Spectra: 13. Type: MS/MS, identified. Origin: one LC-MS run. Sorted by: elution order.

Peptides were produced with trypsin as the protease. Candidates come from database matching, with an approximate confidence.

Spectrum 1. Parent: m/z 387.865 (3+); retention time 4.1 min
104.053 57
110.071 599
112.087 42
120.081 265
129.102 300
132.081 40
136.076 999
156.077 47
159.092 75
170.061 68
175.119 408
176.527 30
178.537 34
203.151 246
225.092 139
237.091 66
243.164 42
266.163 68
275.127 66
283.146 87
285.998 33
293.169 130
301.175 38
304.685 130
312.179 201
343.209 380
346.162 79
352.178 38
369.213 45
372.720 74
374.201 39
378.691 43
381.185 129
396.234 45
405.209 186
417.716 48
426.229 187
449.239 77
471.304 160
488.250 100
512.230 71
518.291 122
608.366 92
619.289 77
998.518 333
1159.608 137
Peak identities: 175.119 -> y1, 343.209 -> y3, 471.304 -> y4, 608.366 -> y5, 304.685 -> y5++, 426.229 -> y7++, 998.518 -> y8, 417.716 -> y7-NH3++, 283.146 -> a2, 266.163 -> internal-HK, 110.071 -> H immonium, 112.087 -> R-NH3 immonium, 120.081 -> F immonium, 136.076 -> Y immonium
Best match: YFNEHKPAR
Certainty: 99%

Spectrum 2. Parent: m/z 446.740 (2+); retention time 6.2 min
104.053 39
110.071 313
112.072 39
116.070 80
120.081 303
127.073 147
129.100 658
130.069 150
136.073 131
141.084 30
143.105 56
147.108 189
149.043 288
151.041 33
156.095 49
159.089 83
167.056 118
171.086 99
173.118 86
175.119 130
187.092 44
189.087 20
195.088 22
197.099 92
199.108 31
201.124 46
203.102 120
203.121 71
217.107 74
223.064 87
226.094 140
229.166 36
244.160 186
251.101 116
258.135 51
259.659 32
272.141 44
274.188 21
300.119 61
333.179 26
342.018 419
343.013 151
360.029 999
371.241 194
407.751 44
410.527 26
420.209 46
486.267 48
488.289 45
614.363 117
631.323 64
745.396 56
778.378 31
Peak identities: 175.119 -> y1, 274.188 -> y2, 371.241 -> y3, 486.267 -> y4, 614.363 -> y5, 745.396 -> y6, 104.053 -> M immonium, 120.081 -> F immonium
Best match: FMKDPVR
Certainty: 90%

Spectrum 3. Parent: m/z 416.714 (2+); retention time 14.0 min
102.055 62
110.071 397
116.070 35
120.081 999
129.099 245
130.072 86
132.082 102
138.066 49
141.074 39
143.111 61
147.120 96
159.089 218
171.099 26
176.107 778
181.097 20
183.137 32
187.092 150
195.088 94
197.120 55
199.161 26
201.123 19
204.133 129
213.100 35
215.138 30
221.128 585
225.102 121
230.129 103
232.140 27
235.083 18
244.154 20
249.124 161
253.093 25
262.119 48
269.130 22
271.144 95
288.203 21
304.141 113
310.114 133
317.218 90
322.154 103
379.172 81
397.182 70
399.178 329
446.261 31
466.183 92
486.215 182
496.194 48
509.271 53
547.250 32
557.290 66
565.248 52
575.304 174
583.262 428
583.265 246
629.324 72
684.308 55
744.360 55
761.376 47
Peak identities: 204.133 -> y2, 317.218 -> y3, 446.261 -> y4, 575.304 -> y5, 761.376 -> y6, 557.290 -> y5-H2O, 744.360 -> y6-NH3, 230.129 -> a2, 102.055 -> E immonium, 159.089 -> W immonium
Best match: AWEELGK
Certainty: 90%

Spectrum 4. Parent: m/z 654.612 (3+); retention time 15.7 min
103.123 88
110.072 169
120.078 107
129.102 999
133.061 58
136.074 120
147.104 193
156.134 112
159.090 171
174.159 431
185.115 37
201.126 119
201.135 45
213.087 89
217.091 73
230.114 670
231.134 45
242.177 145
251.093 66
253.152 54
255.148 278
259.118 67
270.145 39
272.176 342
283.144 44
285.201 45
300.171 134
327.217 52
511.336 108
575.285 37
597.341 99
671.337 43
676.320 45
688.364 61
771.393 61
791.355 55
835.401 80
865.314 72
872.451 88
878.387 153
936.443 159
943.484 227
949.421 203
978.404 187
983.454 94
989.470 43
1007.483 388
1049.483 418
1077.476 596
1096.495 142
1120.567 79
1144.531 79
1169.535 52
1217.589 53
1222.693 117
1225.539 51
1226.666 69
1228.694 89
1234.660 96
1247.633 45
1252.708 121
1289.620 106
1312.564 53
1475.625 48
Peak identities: 676.320 -> y5, 791.355 -> y6, 878.387 -> y7, 949.421 -> y8, 1096.495 -> y9, 1225.539 -> y10, 1312.564 -> y11, 1475.625 -> y12, 201.126 -> a2, 120.078 -> F immonium, 136.074 -> Y immonium
Best match: LDEEYSEFASDDEKER
Certainty: 90%

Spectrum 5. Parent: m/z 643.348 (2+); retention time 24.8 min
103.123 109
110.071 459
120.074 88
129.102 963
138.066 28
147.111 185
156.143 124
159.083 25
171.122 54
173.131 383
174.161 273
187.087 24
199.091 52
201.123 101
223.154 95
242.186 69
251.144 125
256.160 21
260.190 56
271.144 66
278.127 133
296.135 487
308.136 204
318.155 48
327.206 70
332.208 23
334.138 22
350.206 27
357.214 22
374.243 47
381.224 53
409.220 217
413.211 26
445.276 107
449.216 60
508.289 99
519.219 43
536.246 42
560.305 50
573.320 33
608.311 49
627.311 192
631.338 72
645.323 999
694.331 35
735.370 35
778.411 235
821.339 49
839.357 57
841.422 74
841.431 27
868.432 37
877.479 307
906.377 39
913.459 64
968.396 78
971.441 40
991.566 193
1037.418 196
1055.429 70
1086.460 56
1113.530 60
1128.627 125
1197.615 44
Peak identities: 147.111 -> y1, 374.243 -> y3, 445.276 -> y4, 560.305 -> y5, 631.338 -> y6, 778.411 -> y7, 877.479 -> y8, 296.135 -> b3, 409.220 -> b4, 508.289 -> b5, 841.422 -> b8, 129.102 -> y1-H2O, 242.186 -> y2-H2O, 357.214 -> y3-NH3, 278.127 -> b3-H2O, 381.224 -> a4, 334.138 -> internal-FAD, 110.071 -> H immonium
Best match: SAHLVFADANIK
Certainty: 99%

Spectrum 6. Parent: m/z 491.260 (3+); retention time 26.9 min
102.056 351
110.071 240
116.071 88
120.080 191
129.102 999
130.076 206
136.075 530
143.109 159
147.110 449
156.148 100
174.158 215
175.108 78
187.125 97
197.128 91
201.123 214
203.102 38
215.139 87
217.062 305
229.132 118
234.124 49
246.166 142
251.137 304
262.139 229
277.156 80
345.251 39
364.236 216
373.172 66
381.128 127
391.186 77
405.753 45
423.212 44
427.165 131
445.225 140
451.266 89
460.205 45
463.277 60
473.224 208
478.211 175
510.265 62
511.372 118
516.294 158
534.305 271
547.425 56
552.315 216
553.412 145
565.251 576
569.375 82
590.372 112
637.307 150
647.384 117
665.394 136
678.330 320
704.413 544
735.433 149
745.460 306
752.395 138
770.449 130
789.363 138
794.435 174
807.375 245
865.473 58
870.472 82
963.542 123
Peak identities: 262.139 -> y2, 391.186 -> y3, 478.211 -> y4, 565.251 -> y5, 678.330 -> y6, 807.375 -> y7, 364.236 -> b3, 451.266 -> b4, 552.315 -> b5, 665.394 -> b6, 794.435 -> b7, 129.102 -> y1-H2O, 373.172 -> y3-H2O, 460.205 -> y4-H2O, 789.363 -> y7-H2O, 534.305 -> b5-H2O, 647.384 -> b6-H2O, 102.056 -> E immonium, 110.071 -> H immonium
Best match: LHLSTIELSSEDK
Certainty: 99%

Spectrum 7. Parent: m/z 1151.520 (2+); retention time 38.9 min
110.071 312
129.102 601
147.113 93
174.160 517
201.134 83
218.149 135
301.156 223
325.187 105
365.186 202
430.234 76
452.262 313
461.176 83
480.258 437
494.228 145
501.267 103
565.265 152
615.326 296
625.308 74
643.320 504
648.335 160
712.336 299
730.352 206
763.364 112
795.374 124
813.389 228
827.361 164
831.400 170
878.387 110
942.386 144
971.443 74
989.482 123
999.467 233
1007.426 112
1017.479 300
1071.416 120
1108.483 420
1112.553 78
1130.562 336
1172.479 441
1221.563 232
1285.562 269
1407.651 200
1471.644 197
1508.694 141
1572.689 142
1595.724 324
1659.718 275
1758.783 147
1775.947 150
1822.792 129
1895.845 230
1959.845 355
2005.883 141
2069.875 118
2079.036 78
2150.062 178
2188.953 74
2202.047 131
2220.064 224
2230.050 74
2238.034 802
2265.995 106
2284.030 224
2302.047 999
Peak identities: 147.113 -> y1, 218.149 -> y2, 365.186 -> y3, 494.228 -> y4, 565.265 -> y5, 712.336 -> y6, 827.361 -> y7, 942.386 -> y8, 1172.479 -> y10, 1285.562 -> y11, 1471.644 -> y12, 1572.689 -> y13, 1659.718 -> y14, 1822.792 -> y15, 1959.845 -> y16, 2188.953 -> y18, 480.258 -> b4, 643.320 -> b5, 730.352 -> b6, 831.400 -> b7, 1017.479 -> b8, 1130.562 -> b9, 129.102 -> y1-H2O, 501.267 -> y5-CH4SO, 648.335 -> y6-CH4SO, 763.364 -> y7-CH4SO, 878.387 -> y8-CH4SO, 1007.426 -> y9-CH4SO, 1108.483 -> y10-CH4SO, 1221.563 -> y11-CH4SO, 1407.651 -> y12-CH4SO, 1508.694 -> y13-CH4SO, 1595.724 -> y14-CH4SO, 1758.783 -> y15-CH4SO, 1895.845 -> y16-CH4SO, 2069.875 -> y17-H2O, 325.187 -> b3-H2O, 625.308 -> b5-H2O, 813.389 -> b7-H2O, 999.467 -> b8-H2O, 1112.553 -> b9-H2O, 452.262 -> a4, 615.326 -> a5, 989.482 -> a8, 2302.047 -> parent, 110.071 -> H immonium
Best match: LTQHYSTWITEDDFAEM(+15.99)AK
Certainty: 99%

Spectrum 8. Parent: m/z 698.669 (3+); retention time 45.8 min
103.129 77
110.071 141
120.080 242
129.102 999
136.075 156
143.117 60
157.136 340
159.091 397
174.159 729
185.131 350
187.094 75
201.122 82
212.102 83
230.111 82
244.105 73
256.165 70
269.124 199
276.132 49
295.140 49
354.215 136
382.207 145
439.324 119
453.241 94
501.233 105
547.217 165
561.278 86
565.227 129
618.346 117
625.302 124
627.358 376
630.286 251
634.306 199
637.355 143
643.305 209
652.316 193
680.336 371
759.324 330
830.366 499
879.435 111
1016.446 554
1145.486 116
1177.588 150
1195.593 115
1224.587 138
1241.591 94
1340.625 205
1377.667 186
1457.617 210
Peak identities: 630.286 -> y4, 759.324 -> y5, 830.366 -> y6, 1016.446 -> y7, 1145.486 -> y8, 1457.617 -> y11, 185.131 -> b2, 256.165 -> b3, 157.136 -> a2, 269.124 -> internal-PGN, 382.207 -> internal-PGNI, 136.075 -> Y immonium, 159.091 -> W immonium
Best match: AIAPGNIPNTEWAEEYYR
Certainty: 90%

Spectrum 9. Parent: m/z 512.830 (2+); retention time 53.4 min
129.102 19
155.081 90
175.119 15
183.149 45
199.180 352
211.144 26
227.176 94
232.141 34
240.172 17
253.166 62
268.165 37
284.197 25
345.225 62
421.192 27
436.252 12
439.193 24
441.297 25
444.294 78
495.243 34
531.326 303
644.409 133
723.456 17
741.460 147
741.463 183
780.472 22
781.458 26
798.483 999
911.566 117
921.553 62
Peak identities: 175.119 -> y1, 232.141 -> y2, 345.225 -> y3, 444.294 -> y4, 531.326 -> y5, 644.409 -> y6, 741.460 -> y7, 798.483 -> y8, 911.566 -> y9, 227.176 -> b2, 284.197 -> b3, 723.456 -> y7-H2O, 780.472 -> y8-H2O, 781.458 -> y8-NH3, 199.180 -> a2, 155.081 -> internal-GP, 183.149 -> internal-PL-CO, 211.144 -> internal-PL, 268.165 -> internal-LGP
Best match: LLGPLSVIGR
Certainty: 99%

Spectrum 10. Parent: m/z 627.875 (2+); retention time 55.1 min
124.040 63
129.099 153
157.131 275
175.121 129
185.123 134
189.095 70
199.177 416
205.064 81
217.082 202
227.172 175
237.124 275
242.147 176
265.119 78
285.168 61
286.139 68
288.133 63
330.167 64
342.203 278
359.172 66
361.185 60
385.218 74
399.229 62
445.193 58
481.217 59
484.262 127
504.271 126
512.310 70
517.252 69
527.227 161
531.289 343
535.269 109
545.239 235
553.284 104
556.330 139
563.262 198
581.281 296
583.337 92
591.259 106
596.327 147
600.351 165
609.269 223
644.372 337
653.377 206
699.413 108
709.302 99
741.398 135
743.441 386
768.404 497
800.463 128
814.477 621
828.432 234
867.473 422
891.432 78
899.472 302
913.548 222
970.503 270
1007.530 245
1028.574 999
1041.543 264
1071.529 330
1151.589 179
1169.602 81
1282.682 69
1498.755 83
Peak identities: 175.121 -> y1, 361.185 -> y3, 531.289 -> y5, 644.372 -> y6, 743.441 -> y7, 814.477 -> y8, 913.548 -> y9, 1028.574 -> y10, 227.172 -> b2, 342.203 -> b3, 512.310 -> b5, 399.229 -> y8-NH3++, 286.139 -> internal-DVA
Best match: LIDVAVLGIGER
Certainty: 99%
Another precursor seems to contribute: TYSELDPSLSEIQAAASSAVTAHR (4+), giving 265.119 -> b2, 484.262 -> y4, 709.302 -> b6, 741.398 -> y7, 828.432 -> y8, 899.472 -> y9, 970.503 -> y10, 1041.543 -> y11, 1169.602 -> y12, 1282.682 -> y13, 1498.755 -> y15

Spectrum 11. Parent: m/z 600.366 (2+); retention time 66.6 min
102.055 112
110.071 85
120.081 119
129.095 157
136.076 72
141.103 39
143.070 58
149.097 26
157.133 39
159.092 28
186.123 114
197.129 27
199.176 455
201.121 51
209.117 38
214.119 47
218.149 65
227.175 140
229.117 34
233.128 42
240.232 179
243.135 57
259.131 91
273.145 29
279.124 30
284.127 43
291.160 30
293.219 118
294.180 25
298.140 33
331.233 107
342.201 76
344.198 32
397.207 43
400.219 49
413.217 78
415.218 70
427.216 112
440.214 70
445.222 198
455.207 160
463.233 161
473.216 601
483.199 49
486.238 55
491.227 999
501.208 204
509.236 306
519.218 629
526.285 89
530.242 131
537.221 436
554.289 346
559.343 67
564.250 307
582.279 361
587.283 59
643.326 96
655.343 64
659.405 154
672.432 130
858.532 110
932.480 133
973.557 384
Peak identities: 218.149 -> y2, 331.233 -> y3, 559.343 -> y5, 672.432 -> y6, 858.532 -> y8, 973.557 -> y9, 227.175 -> b2, 342.201 -> b3, 201.121 -> y2-NH3
Best match: LLDSVIDIIAK
Certainty: 90%

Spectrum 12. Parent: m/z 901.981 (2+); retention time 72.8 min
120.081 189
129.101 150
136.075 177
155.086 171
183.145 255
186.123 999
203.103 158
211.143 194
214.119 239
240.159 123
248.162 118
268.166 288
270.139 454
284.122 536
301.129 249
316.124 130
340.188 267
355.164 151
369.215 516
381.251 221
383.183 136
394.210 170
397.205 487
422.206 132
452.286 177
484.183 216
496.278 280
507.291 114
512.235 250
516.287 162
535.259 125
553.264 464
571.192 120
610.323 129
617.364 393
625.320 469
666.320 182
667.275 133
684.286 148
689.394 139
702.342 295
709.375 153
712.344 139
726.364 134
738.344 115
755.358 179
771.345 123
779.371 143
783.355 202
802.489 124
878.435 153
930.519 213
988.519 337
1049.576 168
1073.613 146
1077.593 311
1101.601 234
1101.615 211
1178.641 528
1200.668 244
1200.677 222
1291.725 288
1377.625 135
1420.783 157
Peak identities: 248.162 -> y2, 689.394 -> y6, 930.519 -> y8, 1077.593 -> y9, 1178.641 -> y10, 1291.725 -> y11, 1420.783 -> y12, 512.235 -> b5, 625.320 -> b6, 726.364 -> b7, 129.101 -> y1-H2O, 120.081 -> F immonium
Best match: GDPLELTFQLDNIVTK
Certainty: 90%

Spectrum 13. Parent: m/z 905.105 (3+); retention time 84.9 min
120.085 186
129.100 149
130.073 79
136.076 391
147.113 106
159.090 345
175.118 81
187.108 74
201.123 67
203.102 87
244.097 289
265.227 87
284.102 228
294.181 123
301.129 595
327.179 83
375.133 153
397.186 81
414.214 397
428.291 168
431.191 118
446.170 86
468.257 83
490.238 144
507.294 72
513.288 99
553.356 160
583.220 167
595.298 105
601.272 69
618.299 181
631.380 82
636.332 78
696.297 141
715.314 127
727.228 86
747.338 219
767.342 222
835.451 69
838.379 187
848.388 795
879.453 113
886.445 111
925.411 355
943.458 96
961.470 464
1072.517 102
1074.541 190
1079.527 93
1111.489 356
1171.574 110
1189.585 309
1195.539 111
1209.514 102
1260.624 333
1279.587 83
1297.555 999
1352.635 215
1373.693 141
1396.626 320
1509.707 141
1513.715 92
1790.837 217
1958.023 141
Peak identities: 175.118 -> y1, 490.238 -> y4, 618.299 -> y5, 747.338 -> y6, 848.388 -> y7, 961.470 -> y8, 1074.541 -> y9, 1189.585 -> y10, 595.298 -> y10++, 1260.624 -> y11, 1373.693 -> y12, 244.097 -> b2, 375.133 -> b3, 446.170 -> b4, 601.272 -> y5-NH3, 943.458 -> y8-H2O, 1171.574 -> y10-H2O, 715.314 -> b7-H2O, 1209.514 -> b11-H2O, 136.076 -> Y immonium
Best match: NEMASTVYTTELLADLITEQSNNR
Certainty: 99%